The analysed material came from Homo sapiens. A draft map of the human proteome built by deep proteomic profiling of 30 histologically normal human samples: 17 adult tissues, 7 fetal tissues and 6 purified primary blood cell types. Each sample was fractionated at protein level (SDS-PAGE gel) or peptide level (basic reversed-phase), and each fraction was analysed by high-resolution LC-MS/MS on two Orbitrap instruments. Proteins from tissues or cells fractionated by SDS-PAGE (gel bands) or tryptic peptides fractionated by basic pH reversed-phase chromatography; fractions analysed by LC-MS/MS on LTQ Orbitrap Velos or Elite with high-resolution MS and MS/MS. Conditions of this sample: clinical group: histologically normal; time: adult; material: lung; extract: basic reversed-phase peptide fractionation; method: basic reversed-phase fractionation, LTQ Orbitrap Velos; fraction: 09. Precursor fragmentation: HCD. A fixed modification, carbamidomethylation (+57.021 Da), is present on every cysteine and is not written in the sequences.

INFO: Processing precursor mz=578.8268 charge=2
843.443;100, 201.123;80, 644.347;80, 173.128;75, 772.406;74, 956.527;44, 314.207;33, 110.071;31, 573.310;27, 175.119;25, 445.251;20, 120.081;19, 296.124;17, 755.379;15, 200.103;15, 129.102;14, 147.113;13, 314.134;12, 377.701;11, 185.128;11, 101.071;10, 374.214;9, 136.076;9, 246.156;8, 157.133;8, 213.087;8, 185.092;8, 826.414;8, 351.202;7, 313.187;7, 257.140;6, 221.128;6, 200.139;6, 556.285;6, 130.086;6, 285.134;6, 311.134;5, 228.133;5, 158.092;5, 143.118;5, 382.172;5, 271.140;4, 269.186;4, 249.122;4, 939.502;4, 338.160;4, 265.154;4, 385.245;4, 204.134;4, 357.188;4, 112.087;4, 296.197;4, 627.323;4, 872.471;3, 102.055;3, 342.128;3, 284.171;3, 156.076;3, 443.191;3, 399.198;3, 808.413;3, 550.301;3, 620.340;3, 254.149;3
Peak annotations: y1 at 175.119, y2 at 246.156, y3 at 374.214, y4 at 445.251, y5 at 573.310, y6 at 644.347, y7 at 772.406, y8 at 843.443, y9 at 956.527, b2 at 201.123, b3 at 314.207, b4 at 385.245, y1-NH3 at 158.092, y3-NH3 at 357.188, y5-NH3 at 556.285, y6-NH3 at 627.323, y7-NH3 at 755.379, y8-NH3 at 826.414, y9-NH3 at 939.502, b3-H2O at 296.197, a2 at 173.128, internal LA-CO at 157.133, internal LA at 185.128, internal AQ at 200.103, internal AQA at 271.140, internal LAQ at 313.187, internal AQAQ at 399.198, Imm-Q at 101.071, Imm-R-NH3 at 112.087
Suggested sequence: SLLAQAQAQAR [0.99]
Molecular formula: C48H85N17O16 | Calculated monoisotopic mass: 1155.6360 Da | Protein: Epiplakin (EPPK1, P58107) | Observed mass: 1155.639 Da